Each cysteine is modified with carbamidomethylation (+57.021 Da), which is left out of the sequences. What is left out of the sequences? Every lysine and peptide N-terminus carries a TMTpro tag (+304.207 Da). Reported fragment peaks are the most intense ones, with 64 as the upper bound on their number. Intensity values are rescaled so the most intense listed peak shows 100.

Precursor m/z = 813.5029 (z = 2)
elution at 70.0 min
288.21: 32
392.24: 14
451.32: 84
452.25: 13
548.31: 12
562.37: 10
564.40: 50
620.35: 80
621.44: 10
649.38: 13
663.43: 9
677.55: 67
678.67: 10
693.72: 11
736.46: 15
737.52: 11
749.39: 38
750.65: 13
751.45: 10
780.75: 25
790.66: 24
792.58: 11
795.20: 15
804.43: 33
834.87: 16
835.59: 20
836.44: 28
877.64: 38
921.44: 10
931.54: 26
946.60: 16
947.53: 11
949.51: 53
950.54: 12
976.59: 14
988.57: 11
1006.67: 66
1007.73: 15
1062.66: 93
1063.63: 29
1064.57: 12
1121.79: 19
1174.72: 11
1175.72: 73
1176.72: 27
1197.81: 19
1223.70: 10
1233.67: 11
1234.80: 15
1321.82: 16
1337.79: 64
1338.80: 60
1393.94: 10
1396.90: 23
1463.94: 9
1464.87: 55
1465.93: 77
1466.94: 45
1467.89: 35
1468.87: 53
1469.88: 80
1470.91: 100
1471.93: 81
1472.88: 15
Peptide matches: {"SLDESILLK": 0.99}
PTMs: only the fixed ones
Molecular formula: C61[13C]14H130N12[15N]4O22
Calculated mass: 1624.9897 Da
Backbone bonds with an ion: 8 of 8
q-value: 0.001
Protein: Hexokinase-2 (HK2, P52789)
Location: 610-618
Species: Homo sapiens
Order not shown by the fragments: none
Peaks accounted for: 451.32 y1 +K | 564.40 y2 +L | 677.55 y3 +L | 790.66 y4 +I | 877.64 y5 +S | 1006.67 y6 +E | 1121.79 y7 +D | 1234.80 y8 +L | 392.24 b1 +S | 620.35 b3 +LD | 749.39 b4 +E | 836.44 b5 +S | 949.51 b6 +I | 1062.66 b7 +L | 1175.72 b8 +L | 931.54 b6-18 | 804.43 prec-18^2+ | 452.25 y1 isotope | 621.44 b3 isotope | 678.67 y3 isotope | 950.54 b6 isotope | 1007.73 y6 isotope | 1063.63 b7 isotope | 1176.72 b8 isotope

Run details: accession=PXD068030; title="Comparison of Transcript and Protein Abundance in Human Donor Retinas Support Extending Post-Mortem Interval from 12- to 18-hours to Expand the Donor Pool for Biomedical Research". The sample is from Homo sapiens. The study tested whether extending the post-mortem interval from 12 to 18 hours changes transcript and protein abundance in human donor retinas. Paired eyes from 7 donors were used: the right eye retina was preserved at 12 hours and the left eye at 18 hours. Proteins were measured by TMTpro 16-plex quantitative proteomics, with all samples in one multiplex split into high-pH fractions. Experimental condition: material: retina (macular punch inferior to fovea); mixed in multiplex: post-mortem interval 12 h and 18 h, 7 donors; fraction: high pH fraction 29% acetonitrile. Protease used: trypsin. Peptides were fragmented with CID and the spectra were recorded on Orbitrap Eclipse. Expect fragment mass errors of up to 0.5 m/z.